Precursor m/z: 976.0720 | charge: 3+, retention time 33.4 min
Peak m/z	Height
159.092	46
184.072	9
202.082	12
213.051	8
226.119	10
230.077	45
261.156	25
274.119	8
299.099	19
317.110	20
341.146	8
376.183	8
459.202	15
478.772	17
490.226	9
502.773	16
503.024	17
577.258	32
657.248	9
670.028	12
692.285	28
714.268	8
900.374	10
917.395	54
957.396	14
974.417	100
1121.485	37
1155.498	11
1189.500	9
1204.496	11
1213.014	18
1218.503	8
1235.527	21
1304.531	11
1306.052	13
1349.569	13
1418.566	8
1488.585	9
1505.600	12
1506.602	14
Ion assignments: imm. W = 159.092 | a2 = 202.082 | b2-NH3 = 213.051 | PQ internal = 226.119 | b2 = 230.077 | y2 = 261.156 | SW internal = 274.119 | b3-H2O = 299.099 | b3 = 317.110 | PQD internal = 341.146 | y3 = 376.183 | y8 2+ = 459.202 | y4 = 490.226 | y5 = 577.258 | PQDSND internal = 657.248 | y6 = 692.285 | y8-NH3 = 900.374 | y8 = 917.395 | y9-NH3 = 957.396 | y9 = 974.417 | y10 = 1121.485 | y11-NH3 = 1218.503 | y11 = 1235.527 | b11 = 1304.531 | b13 = 1418.566 | b14-NH3 = 1488.585 | b14 = 1505.600 | b14 isotope = 1506.602
Match: NDSWDNNNRSTGGSWNFGPQDSNDNK, 99%
Modifications: none
Molecular formula: C119H168N40O48
Calculated monoisotopic mass: 2925.1935 Da
Mass error: +0.2 ppm
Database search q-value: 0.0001
Source protein: Trinucleotide repeat-containing gene 6B protein (TNRC6B, Q9UPQ9)

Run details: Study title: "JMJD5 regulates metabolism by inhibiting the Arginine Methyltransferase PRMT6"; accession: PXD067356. Species in the dataset: Homo sapiens and Mus musculus. Conditions of this sample: genotype: JMJD5 wild type. The sample was digested using trypsin. Acquisition: HCD on Orbitrap Fusion Lumos.